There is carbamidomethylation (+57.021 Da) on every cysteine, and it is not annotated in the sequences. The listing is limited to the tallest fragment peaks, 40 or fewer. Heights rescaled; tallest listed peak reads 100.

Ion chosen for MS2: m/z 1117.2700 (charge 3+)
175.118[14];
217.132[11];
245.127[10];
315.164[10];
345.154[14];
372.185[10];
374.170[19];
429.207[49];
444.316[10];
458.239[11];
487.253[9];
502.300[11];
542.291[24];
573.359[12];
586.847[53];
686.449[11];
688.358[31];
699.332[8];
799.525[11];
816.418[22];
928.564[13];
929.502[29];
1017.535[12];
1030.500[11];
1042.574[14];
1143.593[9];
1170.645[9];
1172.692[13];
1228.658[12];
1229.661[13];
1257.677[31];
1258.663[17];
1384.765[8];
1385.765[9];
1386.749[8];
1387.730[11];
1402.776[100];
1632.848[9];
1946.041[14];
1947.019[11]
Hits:
#1 NNALLSIFKMDAKGTLGGLFSQILQGEDIVR with an M+1 precursor | 75%
#2 NN(deam)ALLSIFKMDAKGTLGGLFSQILQGEDIVR | 10%
#3 something else | 15%
Protein: Apoptosis inhibitor 5 (API5, Q9BZZ5)
Taxon: Homo sapiens
Measured neutral mass: 3348.788 Da (M+1 peak)
Fragment ions, assuming the first:
175.118: y1 +R
502.300: y4 +DIV
688.358: y6 +GE
816.418: y7 +Q
929.502: y8 +L
1170.645: y10 +QI
1257.677: y11 +S
1229.661: y23-H2O^2
315.164: int DAK
372.185: int DAKG

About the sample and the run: Species of origin: Homo sapiens. Sample conditions: run type: fraction series; strain: HEK293; material: cells; dose: 1 mg peptide; fraction: 01. Fragmentation mode: HCD.